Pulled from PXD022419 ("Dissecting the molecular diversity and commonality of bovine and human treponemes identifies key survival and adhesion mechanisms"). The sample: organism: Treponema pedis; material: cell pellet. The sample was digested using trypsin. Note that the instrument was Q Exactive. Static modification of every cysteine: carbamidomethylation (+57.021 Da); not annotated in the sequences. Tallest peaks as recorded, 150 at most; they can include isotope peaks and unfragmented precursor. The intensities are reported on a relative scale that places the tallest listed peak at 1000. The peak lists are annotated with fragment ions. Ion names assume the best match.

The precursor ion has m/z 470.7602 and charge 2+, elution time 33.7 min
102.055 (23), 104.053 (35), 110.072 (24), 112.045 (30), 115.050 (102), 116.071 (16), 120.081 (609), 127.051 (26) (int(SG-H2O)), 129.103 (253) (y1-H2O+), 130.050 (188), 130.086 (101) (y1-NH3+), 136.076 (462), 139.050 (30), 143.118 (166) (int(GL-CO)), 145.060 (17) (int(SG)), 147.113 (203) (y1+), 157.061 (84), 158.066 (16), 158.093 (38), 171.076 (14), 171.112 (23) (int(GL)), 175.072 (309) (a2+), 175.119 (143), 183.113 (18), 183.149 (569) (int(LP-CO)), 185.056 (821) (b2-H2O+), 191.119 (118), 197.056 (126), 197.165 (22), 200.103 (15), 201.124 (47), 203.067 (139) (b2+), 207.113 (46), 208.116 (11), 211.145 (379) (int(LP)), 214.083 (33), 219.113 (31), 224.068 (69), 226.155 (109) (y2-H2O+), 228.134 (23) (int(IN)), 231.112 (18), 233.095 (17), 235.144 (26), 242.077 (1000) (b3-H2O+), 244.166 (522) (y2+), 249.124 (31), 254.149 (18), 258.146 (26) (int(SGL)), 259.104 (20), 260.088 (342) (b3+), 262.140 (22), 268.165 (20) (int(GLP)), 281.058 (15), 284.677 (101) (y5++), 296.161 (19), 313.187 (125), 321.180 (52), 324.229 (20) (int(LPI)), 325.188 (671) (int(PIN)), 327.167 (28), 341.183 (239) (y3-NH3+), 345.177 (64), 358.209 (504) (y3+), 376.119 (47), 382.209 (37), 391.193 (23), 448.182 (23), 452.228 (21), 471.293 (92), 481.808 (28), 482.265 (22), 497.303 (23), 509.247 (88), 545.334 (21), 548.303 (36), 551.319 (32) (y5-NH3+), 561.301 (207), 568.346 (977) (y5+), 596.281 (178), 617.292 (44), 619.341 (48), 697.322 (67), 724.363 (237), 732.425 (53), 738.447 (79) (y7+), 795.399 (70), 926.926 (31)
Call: DSGLPINPK (99%)
Precursor mass error: +3.5 ppm; Share of listed intensity explained: 65%; From protein: Peptidyl-prolyl cis-trans isomerase (TPE_0172, S5ZXD8); Protein positions: 116-124; Neutral mass: 939.506 Da